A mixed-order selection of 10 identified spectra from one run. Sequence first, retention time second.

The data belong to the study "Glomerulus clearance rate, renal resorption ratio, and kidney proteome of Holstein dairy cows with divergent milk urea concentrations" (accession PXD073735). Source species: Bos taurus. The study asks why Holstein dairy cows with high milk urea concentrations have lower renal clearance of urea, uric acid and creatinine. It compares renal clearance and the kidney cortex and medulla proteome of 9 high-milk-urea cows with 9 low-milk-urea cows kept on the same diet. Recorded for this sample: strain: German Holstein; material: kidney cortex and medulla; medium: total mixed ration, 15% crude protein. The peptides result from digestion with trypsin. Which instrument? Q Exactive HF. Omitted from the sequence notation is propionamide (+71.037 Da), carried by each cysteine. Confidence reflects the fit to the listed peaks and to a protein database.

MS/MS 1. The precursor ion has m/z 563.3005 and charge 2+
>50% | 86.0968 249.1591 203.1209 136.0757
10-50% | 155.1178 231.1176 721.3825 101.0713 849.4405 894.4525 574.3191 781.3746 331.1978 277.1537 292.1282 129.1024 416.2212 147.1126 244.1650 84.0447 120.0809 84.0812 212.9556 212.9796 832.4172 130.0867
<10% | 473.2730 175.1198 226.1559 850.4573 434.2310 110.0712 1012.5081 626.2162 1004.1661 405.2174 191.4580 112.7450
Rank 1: IYQFTAASPK
Confidence: confident
Other candidates: none close
Annotation:
84.0447 immonium Q-NH3
84.0812 immonium K-NH3
86.0968 immonium L/I
101.0713 immonium Q
120.0809 immonium F
129.1024 y_1-H2O
130.0867 y_1-NH3
136.0757 immonium Y
147.1126 y_1
226.1559 y_2-H2O
244.1650 y_2
249.1591 a_2
277.1537 b_2
292.1282 int(YQ)
331.1978 y_3
405.2174 b_3
416.2212 y_8-H2O^2
473.2730 y_5
574.3191 y_6
721.3825 y_7
832.4172 y_8-NH3
849.4405 y_8
1012.5081 y_9
Retention time: 40.6 min

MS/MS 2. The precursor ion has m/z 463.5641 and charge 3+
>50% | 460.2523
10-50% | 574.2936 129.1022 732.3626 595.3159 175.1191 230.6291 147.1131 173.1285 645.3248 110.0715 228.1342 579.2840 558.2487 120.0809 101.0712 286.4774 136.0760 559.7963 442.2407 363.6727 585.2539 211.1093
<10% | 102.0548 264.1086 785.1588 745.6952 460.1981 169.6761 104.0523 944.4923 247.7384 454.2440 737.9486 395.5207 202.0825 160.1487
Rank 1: INSGGEVSANPTSR
Confidence: confident
Other candidates: none close
Annotation:
102.0548 immonium E
175.1191 y_1
202.0825 int(NS)
211.1093 b_2-NH3
228.1342 b_2
230.6291 y_4^2
442.2407 y_4-H2O
460.2523 y_4
558.2487 b_6
574.2936 y_5
645.3248 y_6
732.3626 y_7
Retention time: 22.3 min

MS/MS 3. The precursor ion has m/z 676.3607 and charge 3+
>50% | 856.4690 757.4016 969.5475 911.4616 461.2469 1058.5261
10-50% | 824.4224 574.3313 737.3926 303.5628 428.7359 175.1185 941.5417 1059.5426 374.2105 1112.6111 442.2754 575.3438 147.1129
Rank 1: RVSVWEVLFSSYLSQAR
Confidence: confident
Other candidates: none close
Annotation:
175.1185 y_1
374.2105 y_3
428.7359 b_7^2
442.2754 b_4
461.2469 y_4
574.3313 y_5
737.3926 y_6
757.4016 b_6
824.4224 y_7
856.4690 b_7
911.4616 y_8
969.5475 b_8
1058.5261 y_9
Retention time: 88.6 min

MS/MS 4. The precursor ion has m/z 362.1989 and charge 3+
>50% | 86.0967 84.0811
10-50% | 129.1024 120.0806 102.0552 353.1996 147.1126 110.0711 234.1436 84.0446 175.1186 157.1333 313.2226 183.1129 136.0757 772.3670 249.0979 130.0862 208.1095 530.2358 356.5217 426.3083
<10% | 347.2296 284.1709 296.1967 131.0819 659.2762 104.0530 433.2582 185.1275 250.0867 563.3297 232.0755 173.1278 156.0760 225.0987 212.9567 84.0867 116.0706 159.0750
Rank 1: KAILEDMHK
Confidence: confident
Other candidates: none close
Annotation:
84.0446 immonium E-H2O
84.0811 immonium K-NH3
86.0967 immonium L/I
102.0552 immonium E
104.0530 immonium M
110.0711 immonium H
129.1024 y_1-H2O
130.0862 y_1-NH3
147.1126 y_1
183.1129 b_2-NH3
208.1095 y_3^2
284.1709 y_2
296.1967 b_3-NH3
313.2226 b_3
356.5217 prec-NH3^3
426.3083 b_4
530.2358 y_4
659.2762 y_5
772.3670 y_6
Retention time: 26.1 min

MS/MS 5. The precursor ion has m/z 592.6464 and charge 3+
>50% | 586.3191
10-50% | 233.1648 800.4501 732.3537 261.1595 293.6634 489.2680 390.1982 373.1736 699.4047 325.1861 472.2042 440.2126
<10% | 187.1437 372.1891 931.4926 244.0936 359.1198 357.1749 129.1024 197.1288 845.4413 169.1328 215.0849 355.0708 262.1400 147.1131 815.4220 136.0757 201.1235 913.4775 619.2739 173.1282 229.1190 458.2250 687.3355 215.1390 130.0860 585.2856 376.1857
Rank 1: LFLDQDLMTLPVQDK
Confidence: confident
Other candidates: none close
Annotation:
129.1024 y_1-H2O
130.0860 y_1-NH3
147.1131 y_1
169.1328 int(PV-CO)
187.1437 int(TL-CO)
197.1288 int(PV)
201.1235 int(LD-CO)
215.1390 int(TL)
229.1190 int(LD)
233.1648 a_2
244.0936 int(DQ)
261.1595 b_2
262.1400 y_2
293.6634 y_5^2
325.1861 int(PVQ)
357.1749 int(LDQ)
359.1198 int(DQD)
372.1891 y_3-H2O
373.1736 y_3-NH3
376.1857 int(FLD)
390.1982 y_3
440.2126 int(PVQD)
472.2042 int(LDQD)
489.2680 b_4
586.3191 y_5
699.4047 y_6
732.3537 b_6
800.4501 y_7
845.4413 b_7
913.4775 y_8-H2O
931.4926 y_8
Retention time: 81.5 min

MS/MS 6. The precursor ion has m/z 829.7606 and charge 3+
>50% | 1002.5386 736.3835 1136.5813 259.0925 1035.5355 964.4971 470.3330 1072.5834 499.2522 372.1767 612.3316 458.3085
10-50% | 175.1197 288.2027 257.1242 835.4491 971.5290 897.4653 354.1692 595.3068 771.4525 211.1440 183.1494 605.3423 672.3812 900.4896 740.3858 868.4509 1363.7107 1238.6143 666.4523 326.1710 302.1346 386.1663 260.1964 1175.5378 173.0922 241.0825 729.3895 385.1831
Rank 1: AGQELLQQQQGGITAEVMM[Oxidation]GILR
Confidence: probable
Other candidates: none close
Annotation:
173.0922 int(TA)
175.1197 y_1
257.1242 b_3
288.2027 y_2
302.1346 int(TAE)
385.1831 int(QQQ)
386.1663 b_4
458.3085 y_4
499.2522 b_5
595.3068 b_6-NH3
605.3423 y_5
612.3316 b_6
672.3812 y_6-CH4SO
736.3835 y_6
740.3858 b_7
771.4525 y_7-CH4SO
835.4491 y_7
868.4509 b_8
964.4971 y_8
971.5290 y_9-CH4SO
1035.5355 y_9
1072.5834 y_10-CH4SO
1136.5813 y_10
1238.6143 b_12
1363.7107 y_13
Retention time: 81.0 min

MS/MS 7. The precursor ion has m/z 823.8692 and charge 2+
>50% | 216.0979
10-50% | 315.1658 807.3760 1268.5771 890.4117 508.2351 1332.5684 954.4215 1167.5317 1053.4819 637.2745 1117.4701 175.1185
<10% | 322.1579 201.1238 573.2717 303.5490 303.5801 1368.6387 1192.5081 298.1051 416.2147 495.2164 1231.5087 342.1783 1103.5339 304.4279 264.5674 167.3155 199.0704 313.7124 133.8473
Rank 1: SQVTNYM[Oxidation]GIEWM[Oxidation]R
Confidence: confident
Other candidates: none close
Annotation:
175.1185 y_1
199.0704 b_2-NH3
201.1238 int(VT)
216.0979 b_2
315.1658 b_3
322.1579 y_2
416.2147 b_4
508.2351 y_3
637.2745 y_4
807.3760 y_6
890.4117 y_7-CH4SO
954.4215 y_7
1053.4819 y_8-CH4SO
1117.4701 y_8
1231.5087 y_9
1268.5771 y_10-CH4SO
1332.5684 y_10
Retention time: 50.4 min

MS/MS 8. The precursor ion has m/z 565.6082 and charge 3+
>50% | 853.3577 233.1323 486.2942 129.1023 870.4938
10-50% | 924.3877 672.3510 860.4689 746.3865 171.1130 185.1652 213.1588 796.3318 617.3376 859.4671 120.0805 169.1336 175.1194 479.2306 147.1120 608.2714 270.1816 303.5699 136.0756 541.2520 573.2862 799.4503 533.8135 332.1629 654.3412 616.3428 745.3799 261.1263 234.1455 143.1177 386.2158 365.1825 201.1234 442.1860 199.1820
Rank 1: IGDSSIVVAGGMENMSK
Confidence: confident
Other candidates: none close
Annotation:
129.1023 y_1-H2O
143.1177 a_2
147.1120 y_1
171.1130 b_2
234.1455 y_2
270.1816 int(VVA)
365.1825 y_3
442.1860 b_5-H2O
479.2306 y_4
573.2862 b_6
608.2714 y_5
654.3412 b_7-H2O
672.3510 b_7
796.3318 y_7
853.3577 y_8
924.3877 y_9
Retention time: 55.6 min

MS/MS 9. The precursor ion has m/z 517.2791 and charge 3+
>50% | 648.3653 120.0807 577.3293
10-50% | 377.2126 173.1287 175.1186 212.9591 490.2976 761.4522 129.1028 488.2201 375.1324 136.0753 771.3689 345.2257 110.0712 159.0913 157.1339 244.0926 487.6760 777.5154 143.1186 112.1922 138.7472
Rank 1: NEMLTSILASITTR
Confidence: confident
Other candidates: none close
Annotation:
175.1186 y_1
244.0926 b_2
375.1324 b_3
377.2126 y_3
488.2201 b_4
490.2976 y_4
577.3293 y_5
648.3653 y_6
761.4522 y_7
771.3689 b_7-H2O
Retention time: 84.1 min

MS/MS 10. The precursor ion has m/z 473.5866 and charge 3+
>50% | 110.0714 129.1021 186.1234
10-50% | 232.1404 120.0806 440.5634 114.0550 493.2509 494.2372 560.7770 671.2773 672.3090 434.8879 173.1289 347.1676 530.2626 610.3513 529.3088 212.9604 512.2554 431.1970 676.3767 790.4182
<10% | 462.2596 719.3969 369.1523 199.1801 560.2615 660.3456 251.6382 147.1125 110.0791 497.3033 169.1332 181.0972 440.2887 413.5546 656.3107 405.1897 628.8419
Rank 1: VPM[Oxidation]SVVNFERPK
Confidence: confident
Other candidates: none close
Annotation:
120.0806 immonium F
129.1021 y_1-H2O
147.1125 y_1
169.1332 a_2
431.1970 b_4
440.5634 y_11^3
512.2554 b_5-H2O
529.3088 y_4
530.2626 b_5
660.3456 y_11^2
676.3767 y_5
790.4182 y_6
Retention time: 40.4 min